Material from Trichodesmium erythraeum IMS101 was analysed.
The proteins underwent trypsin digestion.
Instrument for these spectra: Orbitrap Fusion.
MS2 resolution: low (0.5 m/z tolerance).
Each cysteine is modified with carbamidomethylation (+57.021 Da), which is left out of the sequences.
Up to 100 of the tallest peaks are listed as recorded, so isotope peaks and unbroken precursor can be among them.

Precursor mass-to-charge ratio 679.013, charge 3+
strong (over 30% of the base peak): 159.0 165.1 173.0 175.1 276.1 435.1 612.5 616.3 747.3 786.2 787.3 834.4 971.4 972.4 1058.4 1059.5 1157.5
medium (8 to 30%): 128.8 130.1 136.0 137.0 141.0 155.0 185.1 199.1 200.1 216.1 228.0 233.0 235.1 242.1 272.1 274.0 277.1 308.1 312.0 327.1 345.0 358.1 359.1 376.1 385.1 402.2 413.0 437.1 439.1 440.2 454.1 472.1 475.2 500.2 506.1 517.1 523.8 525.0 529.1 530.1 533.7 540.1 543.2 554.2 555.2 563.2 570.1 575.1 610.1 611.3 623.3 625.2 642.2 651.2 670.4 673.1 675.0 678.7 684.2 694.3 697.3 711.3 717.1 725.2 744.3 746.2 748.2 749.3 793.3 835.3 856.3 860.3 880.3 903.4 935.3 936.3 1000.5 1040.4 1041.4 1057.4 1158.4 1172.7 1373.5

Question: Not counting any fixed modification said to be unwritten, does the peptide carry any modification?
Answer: No, none to report.

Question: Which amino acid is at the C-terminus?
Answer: That is arginine (R).

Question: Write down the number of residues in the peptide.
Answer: Residues: 18.

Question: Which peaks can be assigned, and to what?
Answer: 175.1 y1 +R, 435.1 y3 +PY, 563.2 y4 +Q, 747.3 y6 +AL, 834.4 y7 +S, 971.4 y8 +H, 1058.4 y9 +S, 1373.5 y12 +TTL, 744.3 y13++ +L, 880.3 y16++ +GTD, 276.1 b2 +FQ, 746.2 b7-NH3, 523.8 b10-H2O++, 673.1 precursor-H2O+++, 136.0 immonium Y, 748.2 y6 iso1, 835.3 y7 iso1, 1059.5 y9 iso1

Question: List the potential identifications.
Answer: FQGTDLTTLSHSALQPYR, probability 0.99

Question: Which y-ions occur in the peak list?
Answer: y1, y3, y4, y6, y7, y8, y9, y12, y13 and y16.

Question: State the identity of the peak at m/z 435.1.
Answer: That peak, m/z 435.1, is y3: the last 3 residues (PYR), charge 1+.

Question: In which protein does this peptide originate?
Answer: ABC transporter related (Tery_2656, Q111H4), residues 362 to 379.